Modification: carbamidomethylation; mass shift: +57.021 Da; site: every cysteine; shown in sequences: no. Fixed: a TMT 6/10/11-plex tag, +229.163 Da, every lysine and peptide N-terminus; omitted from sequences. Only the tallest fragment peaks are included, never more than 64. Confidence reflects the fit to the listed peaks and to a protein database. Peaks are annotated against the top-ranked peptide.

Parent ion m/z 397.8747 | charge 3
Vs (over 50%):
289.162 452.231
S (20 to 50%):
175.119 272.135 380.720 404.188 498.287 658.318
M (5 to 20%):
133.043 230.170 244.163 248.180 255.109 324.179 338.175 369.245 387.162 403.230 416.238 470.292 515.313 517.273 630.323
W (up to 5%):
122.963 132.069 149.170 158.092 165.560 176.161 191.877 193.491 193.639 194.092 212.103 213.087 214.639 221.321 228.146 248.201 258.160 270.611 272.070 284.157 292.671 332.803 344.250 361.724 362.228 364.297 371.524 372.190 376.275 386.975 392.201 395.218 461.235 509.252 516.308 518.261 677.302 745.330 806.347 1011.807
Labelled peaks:
- 175.119: y1
- 289.162: y2
- 404.188: y3
- 517.273: y4
- 677.302: y5
- 806.347: y6
- 193.639: b1++
- 515.313: b2
- 258.160: b2++
- 338.175: b3++
- 452.231: b5++
- 509.252: b6++
- 158.092: y1-NH3
- 272.135: y2-NH3
- 387.162: y3-NH3
- 498.287: b2-NH3
- 658.318: b3-NH3
- 392.201: precursor-NH3+++
- 133.043: Imm-C(cam)
- 230.170: cleaved tag
Assignment: RECLDNR
Chance of being right: 99%
Alternatives: none close
Mods: only the fixed ones; Matched intensity: 64%; Cleavages seen: 6 of 6; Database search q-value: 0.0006; Protein: Osteoclast-stimulating factor 1 (OSTF1, Q92882); Taxon: Homo sapiens; Order not shown by the fragments: none

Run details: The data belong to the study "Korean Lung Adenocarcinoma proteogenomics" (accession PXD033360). The sample under study is from Homo sapiens. Sample conditions: material: lung tissue; clinical group: never-smoker lung adenocarcinoma without EGFR or ALK alteration; extract: tryptic peptides, high-pH reversed-phase fraction, global proteome; fraction: 12. Protease used: trypsin. Run on Q Exactive, fragmented with HCD.